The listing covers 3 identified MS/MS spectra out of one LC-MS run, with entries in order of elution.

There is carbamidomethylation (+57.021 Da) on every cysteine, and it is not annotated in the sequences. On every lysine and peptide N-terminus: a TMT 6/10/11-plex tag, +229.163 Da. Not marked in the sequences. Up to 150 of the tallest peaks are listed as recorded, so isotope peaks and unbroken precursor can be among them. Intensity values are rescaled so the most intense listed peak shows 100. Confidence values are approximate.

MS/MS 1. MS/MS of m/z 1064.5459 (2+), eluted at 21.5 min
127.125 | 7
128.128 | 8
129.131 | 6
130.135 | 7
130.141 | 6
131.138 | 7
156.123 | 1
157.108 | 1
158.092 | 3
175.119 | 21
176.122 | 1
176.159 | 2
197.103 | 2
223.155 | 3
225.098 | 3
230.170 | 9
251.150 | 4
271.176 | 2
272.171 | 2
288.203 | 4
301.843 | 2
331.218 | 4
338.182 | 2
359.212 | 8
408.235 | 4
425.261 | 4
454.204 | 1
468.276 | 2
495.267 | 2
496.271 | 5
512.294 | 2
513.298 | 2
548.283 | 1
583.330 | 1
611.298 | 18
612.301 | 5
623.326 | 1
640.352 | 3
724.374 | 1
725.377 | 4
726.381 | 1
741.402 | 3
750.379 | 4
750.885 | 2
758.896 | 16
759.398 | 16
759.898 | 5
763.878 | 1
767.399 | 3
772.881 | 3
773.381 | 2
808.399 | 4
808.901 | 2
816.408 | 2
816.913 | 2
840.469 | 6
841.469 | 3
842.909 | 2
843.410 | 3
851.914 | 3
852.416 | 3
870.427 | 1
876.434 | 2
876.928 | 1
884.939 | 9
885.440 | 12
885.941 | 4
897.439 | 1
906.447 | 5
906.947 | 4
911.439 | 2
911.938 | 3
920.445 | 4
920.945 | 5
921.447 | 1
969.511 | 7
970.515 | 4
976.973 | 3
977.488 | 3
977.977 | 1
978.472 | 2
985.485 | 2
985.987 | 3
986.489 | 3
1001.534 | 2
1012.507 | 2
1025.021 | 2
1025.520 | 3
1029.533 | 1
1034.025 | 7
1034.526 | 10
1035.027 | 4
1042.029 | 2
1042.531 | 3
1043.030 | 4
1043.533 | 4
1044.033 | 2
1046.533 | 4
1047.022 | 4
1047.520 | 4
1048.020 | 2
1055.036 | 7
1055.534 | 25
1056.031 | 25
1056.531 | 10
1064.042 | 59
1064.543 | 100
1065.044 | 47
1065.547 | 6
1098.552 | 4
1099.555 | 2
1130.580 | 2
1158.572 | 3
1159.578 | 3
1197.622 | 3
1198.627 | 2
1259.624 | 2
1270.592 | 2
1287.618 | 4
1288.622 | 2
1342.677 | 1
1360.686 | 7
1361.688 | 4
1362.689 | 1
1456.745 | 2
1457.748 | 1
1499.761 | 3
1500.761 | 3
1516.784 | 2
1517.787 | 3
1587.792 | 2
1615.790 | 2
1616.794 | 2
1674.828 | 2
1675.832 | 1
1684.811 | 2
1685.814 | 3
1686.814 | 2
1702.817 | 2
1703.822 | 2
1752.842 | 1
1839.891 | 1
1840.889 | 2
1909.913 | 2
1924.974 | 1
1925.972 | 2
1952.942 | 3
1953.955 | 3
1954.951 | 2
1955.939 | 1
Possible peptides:
1. EHDRYVEEVTGASHIR selected as M+1 (confidence 99%)
Chemical formula: C88[13C]4H144N27[15N]O30
Bonds covered: 15 of 15
From protein: Hemocyanin type 1 (A0A7R6RYX0)
Position in protein: 1261-1276
Marked peaks:
mz,ion
127.125,tag reporter
128.128,tag reporter
129.131,tag reporter
130.135,tag reporter
130.141,tag reporter
131.138,tag reporter
157.108,y1-H2O+
158.092,y1-NH3+
175.119,y1+
176.122,y1+ iso1
197.103,internal SH-CO
223.155,internal HI-CO
225.098,internal SH
230.170,tag ion
251.150,internal HI
271.176,y2-NH3+
288.203,y2+
331.218,a1+
338.182,internal SHI
359.212,b1+
408.235,y3-NH3+
425.261,y3+
468.276,a2+
495.267,y4-NH3+
496.271,b2+
512.294,y4+
513.298,y4+ iso1
548.283,internal RYVE
583.330,y5+
611.298,b3+
612.301,b3+ iso1
623.326,y6-NH3+
640.352,y6+
724.374,y7-NH3+
725.377,y7-NH3+ iso1
726.381,y7-NH3+ iso2
741.402,y7+
750.379,b4-NH3+
758.896,y13++
759.398,y13++ iso1
759.898,y13++ iso2
763.878,b11-H2O++
767.399,b4+
772.881,b11++
773.381,b11++ iso1
808.399,b12++
808.901,b12++ iso1
816.408,y14++
816.913,y14++ iso1
840.469,y8+
841.469,y8+ iso1
842.909,b13-H2O++
843.410,b13-H2O++ iso1
851.914,b13++
852.416,b13++ iso1
876.434,y15-NH3++
876.928,y15-NH3++ iso1
884.939,y15++
885.440,y15++ iso1
885.941,y15++ iso2
911.439,b14-H2O++
911.938,b14-NH3++
920.445,b14++
920.945,b14++ iso1
921.447,b14++ iso2
969.511,y9+
970.515,y9+ iso1
1001.534,a6+
1012.507,b6-NH3+
1029.533,b6+
1055.036,p-H2O++
1055.534,p-NH3++
1056.031,p-NH3++ iso1
1056.531,p-NH3++ iso2
1064.042,p++
1064.543,p++ iso1
1065.044,p++ iso2
1065.547,p++ iso3
1098.552,y10+
1099.555,y10+ iso1
1130.580,a7+
1158.572,b7+
1159.578,b7+ iso1
1197.622,y11+
1198.627,y11+ iso1
1259.624,a8+
1270.592,b8-NH3+
1287.618,b8+
1288.622,b8+ iso1
1342.677,y12-H2O+
1360.686,y12+
1361.688,y12+ iso1
1362.689,y12+ iso2
1499.761,y13-NH3+
1500.761,y13-NH3+ iso1
1516.784,y13+
1517.787,y13+ iso1
1587.792,a12+
1615.790,b12+
1616.794,b12+ iso1
1674.828,a13+
1675.832,a13+ iso1
1684.811,b13-H2O+
1685.814,b13-H2O+ iso1
1686.814,b13-H2O+ iso2
1702.817,b13+
1703.822,b13+ iso1
1839.891,b14+
1840.889,b14+ iso1

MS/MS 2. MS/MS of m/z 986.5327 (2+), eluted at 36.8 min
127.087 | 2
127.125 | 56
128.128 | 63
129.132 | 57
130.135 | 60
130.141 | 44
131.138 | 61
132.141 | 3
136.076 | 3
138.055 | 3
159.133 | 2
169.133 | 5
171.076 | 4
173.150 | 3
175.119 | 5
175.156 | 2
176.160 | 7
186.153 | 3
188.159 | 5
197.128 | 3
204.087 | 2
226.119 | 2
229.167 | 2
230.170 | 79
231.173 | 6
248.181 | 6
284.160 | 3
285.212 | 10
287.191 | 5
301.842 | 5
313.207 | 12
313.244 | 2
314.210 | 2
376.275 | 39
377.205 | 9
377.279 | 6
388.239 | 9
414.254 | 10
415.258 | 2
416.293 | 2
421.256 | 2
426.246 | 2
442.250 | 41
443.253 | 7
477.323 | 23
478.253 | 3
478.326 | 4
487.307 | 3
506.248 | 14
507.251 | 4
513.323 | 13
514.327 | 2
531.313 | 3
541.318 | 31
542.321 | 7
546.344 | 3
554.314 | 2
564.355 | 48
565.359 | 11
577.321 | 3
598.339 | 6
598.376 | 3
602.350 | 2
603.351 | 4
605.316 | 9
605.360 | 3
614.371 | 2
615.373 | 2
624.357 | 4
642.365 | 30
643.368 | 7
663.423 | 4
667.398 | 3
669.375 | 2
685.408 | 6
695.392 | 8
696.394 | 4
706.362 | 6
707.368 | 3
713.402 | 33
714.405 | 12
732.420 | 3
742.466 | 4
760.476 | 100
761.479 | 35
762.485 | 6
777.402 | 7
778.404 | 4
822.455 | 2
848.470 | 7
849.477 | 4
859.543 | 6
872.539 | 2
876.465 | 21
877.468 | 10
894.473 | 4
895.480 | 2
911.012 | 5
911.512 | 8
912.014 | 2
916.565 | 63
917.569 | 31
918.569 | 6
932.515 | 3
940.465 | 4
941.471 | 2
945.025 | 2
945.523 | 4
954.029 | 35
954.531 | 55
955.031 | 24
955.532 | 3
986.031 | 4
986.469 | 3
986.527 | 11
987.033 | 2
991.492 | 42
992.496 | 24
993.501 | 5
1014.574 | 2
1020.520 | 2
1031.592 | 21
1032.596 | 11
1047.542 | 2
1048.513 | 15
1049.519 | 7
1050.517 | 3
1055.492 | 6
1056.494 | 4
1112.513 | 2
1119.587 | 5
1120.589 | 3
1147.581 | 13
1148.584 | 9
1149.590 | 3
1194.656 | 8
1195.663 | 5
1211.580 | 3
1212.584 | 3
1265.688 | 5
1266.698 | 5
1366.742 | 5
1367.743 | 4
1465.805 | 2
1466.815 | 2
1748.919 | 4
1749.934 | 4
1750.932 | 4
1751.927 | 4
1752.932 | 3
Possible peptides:
1. M(ox)EVTAYN(deam)GVPVSTK selected as M+1 (confidence 90%)
Chemical formula: C81[13C]8H145N17[15N]2O28S
Bonds covered: 13 of 13
From protein: Hemocyanin type 1 (A0A7R6RYX0)
Position in protein: 3296-3309
Marked peaks:
mz,ion
127.125,tag reporter
128.128,tag reporter
129.132,tag reporter
130.135,tag reporter
130.141,tag reporter
131.138,tag reporter
132.141,tag reporter iso1
136.076,Y immonium
230.170,tag ion
231.173,tag ion iso1
284.160,internal PVS
376.275,y1+
377.205,b1+
377.279,y1+ iso1
442.250,b2-CH4SO+
443.253,b2-CH4SO+ iso1
477.323,y2+
478.253,a2+
478.326,y2+ iso1
506.248,b2+
507.251,b2+ iso1
541.318,b3-CH4SO+
542.321,b3-CH4SO+ iso1
546.344,y3-H2O+
564.355,y3+
565.359,y3+ iso1
577.321,a3+
605.316,b3+
642.365,b4-CH4SO+
643.368,b4-CH4SO+ iso1
663.423,y4+
706.362,b4+
707.368,b4+ iso1
713.402,b5-CH4SO+
714.405,b5-CH4SO+ iso1
742.466,y5-H2O+
760.476,y5+
761.479,y5+ iso1
762.485,y5+ iso2
777.402,b5+
778.404,b5+ iso1
859.543,y6+
876.465,b6-CH4SO+
877.468,b6-CH4SO+ iso1
916.565,y7+
917.569,y7+ iso1
918.569,y7+ iso2
940.465,b6+
941.471,b6+ iso1
954.029,p-CH4SO++
954.531,p-CH4SO++ iso1
955.031,p-CH4SO++ iso2
955.532,p-CH4SO++ iso3
986.031,p++
986.527,p++ iso1
987.033,p++ iso2
991.492,b7-CH4SO+
992.496,b7-CH4SO+ iso1
993.501,b7-CH4SO+ iso2
1014.574,y8-NH3+
1031.592,y8+
1032.596,y8+ iso1
1048.513,b8-CH4SO+
1049.519,b8-CH4SO+ iso1
1050.517,b8-CH4SO+ iso2
1055.492,b7+
1056.494,b7+ iso1
1112.513,b8+
1147.581,b9-CH4SO+
1148.584,b9-CH4SO+ iso1
1149.590,b9-CH4SO+ iso2
1194.656,y9+
1195.663,y9+ iso1
1211.580,b9+
1212.584,b9+ iso1
1265.688,y10+
1266.698,y10+ iso1
1366.742,y11+
1367.743,y11+ iso1
1465.805,y12+
1466.815,y12+ iso1

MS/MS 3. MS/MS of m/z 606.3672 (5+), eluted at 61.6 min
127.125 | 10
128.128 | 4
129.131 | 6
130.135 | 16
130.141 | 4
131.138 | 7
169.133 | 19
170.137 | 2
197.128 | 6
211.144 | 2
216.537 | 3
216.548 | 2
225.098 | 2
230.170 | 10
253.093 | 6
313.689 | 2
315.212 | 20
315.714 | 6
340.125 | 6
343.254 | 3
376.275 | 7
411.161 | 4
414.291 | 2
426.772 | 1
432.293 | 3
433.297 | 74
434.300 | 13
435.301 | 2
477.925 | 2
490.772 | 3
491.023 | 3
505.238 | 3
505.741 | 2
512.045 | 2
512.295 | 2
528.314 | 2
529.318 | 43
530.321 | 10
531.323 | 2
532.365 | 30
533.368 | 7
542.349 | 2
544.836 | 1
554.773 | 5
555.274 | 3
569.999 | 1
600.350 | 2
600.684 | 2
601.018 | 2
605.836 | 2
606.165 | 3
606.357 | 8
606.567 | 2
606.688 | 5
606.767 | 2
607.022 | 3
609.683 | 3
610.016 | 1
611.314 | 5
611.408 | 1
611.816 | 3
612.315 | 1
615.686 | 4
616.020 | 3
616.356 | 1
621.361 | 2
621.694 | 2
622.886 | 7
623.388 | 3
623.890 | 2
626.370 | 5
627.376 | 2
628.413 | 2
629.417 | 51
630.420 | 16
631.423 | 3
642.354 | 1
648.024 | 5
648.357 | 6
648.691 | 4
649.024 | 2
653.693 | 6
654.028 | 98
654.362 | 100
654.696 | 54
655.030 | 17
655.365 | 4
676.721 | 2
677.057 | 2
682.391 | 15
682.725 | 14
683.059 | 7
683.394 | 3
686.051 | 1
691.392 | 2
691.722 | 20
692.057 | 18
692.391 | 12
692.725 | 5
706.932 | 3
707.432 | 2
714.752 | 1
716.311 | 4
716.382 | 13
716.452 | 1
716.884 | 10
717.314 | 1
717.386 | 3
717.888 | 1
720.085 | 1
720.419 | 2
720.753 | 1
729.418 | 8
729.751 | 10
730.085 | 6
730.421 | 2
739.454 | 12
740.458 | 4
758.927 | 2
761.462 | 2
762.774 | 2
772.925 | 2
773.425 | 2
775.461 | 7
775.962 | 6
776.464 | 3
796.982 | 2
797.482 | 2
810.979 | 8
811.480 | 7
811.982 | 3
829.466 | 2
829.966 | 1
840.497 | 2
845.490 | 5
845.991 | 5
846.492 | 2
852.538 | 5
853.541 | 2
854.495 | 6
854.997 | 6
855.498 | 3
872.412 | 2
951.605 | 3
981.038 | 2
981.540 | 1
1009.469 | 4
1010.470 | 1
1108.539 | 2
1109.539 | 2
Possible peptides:
1. LADPLIVHRPAHASHDILVIPVGK selected as M+1 (confidence 99%)
Chemical formula: C134[13C]8H234N36[15N]2O34
Bonds covered: 21 of 23
From protein: Hemocyanin type 1 (A0A7R6RYX0)
Position in protein: 3310-3333
Marked peaks:
mz,ion
127.125,tag reporter
128.128,tag reporter
129.131,tag reporter
130.135,tag reporter
130.141,tag reporter
131.138,tag reporter
169.133,internal PV-CO
170.137,internal PV-CO iso1
197.128,internal PV
211.144,internal PL
225.098,internal SH
230.170,tag ion
253.093,internal HD
315.212,y4++
315.714,y4++ iso1
340.125,internal SHD
343.254,b1+
376.275,y1+
411.161,internal ASHD
414.291,b2+
433.297,y2+
434.300,y2+ iso1
435.301,y2+ iso2
529.318,b3+
530.321,b3+ iso1
531.323,b3+ iso2
532.365,y3+
533.368,y3+ iso1
544.836,b8++
569.999,b14+++
606.165,p^5
611.408,y4-H2O+
615.686,b15+++
616.020,b15+++ iso1
616.356,b15+++ iso2
622.886,b9++
623.388,b9++ iso1
623.890,b9++ iso2
626.370,b4+
627.376,b4+ iso1
629.417,y4+
630.420,y4+ iso1
631.423,y4+ iso2
654.028,b16+++
654.362,b16+++ iso1
654.696,b16+++ iso2
655.030,b16+++ iso3
691.722,b17+++
692.057,b17+++ iso1
692.391,b17+++ iso2
692.725,b17+++ iso3
706.932,b11++
707.432,b11++ iso1
716.452,internal PLIVHR
729.418,b18+++
729.751,b18+++ iso1
730.085,b18+++ iso2
730.421,b18+++ iso3
739.454,b5+
740.458,b5+ iso1
775.461,b12++
775.962,b12++ iso1
776.464,b12++ iso2
810.979,b13++
811.480,b13++ iso1
811.982,b13++ iso2
845.490,b14-H2O++
845.991,b14-H2O++ iso1
846.492,b14-H2O++ iso2
852.538,b6+
853.541,b6+ iso1
854.495,b14++
854.997,b14++ iso1
855.498,b14++ iso2
951.605,b7+

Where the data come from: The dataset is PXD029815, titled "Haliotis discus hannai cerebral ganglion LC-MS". Sample organism: Haliotis discus hannai. Cleaved with trypsin. Spectra were recorded on LTQ FT using HCD fragmentation.